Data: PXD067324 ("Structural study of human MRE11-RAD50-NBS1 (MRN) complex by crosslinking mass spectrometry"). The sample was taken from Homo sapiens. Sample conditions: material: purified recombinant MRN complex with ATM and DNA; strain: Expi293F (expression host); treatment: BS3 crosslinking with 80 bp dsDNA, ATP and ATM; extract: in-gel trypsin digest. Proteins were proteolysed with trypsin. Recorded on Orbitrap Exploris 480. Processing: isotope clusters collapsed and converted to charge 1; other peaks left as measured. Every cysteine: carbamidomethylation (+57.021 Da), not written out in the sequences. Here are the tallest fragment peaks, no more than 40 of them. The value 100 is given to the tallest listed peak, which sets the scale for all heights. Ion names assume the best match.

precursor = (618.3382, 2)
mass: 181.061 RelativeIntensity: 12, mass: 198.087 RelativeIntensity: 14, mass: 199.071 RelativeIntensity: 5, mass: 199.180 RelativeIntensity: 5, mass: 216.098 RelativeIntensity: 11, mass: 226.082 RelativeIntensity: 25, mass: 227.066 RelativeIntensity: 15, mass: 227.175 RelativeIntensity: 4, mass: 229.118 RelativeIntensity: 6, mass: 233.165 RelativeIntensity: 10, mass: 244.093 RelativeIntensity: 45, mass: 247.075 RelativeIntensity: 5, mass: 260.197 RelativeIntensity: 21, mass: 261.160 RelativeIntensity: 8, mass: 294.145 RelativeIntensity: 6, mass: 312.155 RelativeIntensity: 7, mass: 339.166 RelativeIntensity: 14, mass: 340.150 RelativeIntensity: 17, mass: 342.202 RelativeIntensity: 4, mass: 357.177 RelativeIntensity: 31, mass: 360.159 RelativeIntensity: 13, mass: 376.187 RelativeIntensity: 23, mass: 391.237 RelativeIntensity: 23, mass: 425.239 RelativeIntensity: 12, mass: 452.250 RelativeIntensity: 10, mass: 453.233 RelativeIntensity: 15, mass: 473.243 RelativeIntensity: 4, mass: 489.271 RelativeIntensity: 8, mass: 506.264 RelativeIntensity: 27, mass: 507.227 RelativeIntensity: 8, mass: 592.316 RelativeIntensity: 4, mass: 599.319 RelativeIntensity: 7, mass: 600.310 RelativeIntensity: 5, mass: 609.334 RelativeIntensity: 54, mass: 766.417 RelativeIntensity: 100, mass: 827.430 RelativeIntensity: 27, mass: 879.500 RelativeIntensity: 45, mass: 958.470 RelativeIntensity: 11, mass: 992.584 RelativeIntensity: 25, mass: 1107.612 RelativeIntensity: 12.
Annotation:
- y6, 766.417
- parent-H2O 2+, 609.334
- b2, 244.093
- y7, 879.500
- b3, 357.177
- b7-H2O, 827.430
- y4, 506.264
- y8, 992.584
- b2-H2O, 226.082
- y3, 391.237
- internal FLD, 376.187
- y2, 260.197
- b3-NH3, 340.150
- b2-NH3, 227.066
- b4-NH3, 453.233
- b3-H2O, 339.166
- internal LDM, 360.159
- y9, 1107.612
- b8-H2O, 958.470
- a2, 216.098
- internal LF-CO, 233.165
- b4-H2O, 452.250
- internal LF, 261.160
- internal DLLF, 489.271
- internal FLDM, 507.227
- b5-H2O, 599.319
- internal DL, 229.118
- internal LL-CO, 199.180
- internal DM, 247.075
- internal LDML, 473.243
- internal DLL, 342.202
- internal LL, 227.175
Matches: {"QDLLFLDMLK": 0.99}
Mods: none
Molecular formula: C57H94N12O16S
Calculated monoisotopic mass: 1234.6631 Da
Error: -1.1 ppm
Backbone bonds with an ion: 7 of 9
Protein: Serine-protein kinase ATM (ATM, Q13315)
Protein positions: 893-902
Neutral mass: 1234.662 Da